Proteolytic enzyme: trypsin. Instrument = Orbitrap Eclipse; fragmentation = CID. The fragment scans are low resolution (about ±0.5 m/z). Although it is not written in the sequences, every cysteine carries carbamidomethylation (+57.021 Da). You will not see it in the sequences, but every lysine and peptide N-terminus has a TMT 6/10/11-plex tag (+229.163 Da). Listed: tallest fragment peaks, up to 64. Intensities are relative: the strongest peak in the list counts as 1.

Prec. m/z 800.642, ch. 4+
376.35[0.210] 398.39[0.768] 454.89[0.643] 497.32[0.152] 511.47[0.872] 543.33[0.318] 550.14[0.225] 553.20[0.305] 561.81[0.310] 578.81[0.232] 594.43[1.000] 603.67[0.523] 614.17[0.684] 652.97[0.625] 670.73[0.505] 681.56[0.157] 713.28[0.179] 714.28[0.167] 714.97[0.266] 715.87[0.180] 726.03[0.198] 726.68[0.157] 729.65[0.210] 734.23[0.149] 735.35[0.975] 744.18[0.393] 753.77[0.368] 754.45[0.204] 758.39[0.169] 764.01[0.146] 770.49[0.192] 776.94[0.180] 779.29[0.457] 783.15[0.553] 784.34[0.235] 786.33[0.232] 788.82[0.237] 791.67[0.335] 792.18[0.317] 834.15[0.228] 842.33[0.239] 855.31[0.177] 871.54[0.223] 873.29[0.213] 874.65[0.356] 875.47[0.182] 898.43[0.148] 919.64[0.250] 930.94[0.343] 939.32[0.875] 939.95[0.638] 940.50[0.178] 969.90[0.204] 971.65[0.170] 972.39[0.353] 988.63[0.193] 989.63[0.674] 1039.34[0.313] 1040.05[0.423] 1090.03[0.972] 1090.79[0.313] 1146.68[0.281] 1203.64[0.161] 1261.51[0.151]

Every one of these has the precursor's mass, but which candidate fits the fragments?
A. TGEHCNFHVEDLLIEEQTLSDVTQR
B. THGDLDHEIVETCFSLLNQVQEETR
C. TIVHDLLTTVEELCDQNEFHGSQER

Option C. How many b and y ions does each candidate match? 4 for A, 2 for B and 17 for C.

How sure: 0.99
Interpreted peaks: 713.28 y6, 989.63 y8, 753.77 y12(2+), 874.65 y14(2+), 939.32 y15(2+), 1039.34 y17(2+), 1090.03 y18(2+), 1146.68 y19(2+), 919.64 y23(3+), 543.33 b3, 398.39 b5(2+), 454.89 b6(2+), 511.47 b7(2+), 561.81 b8(2+), 726.68 b11(2+), 842.33 y7-18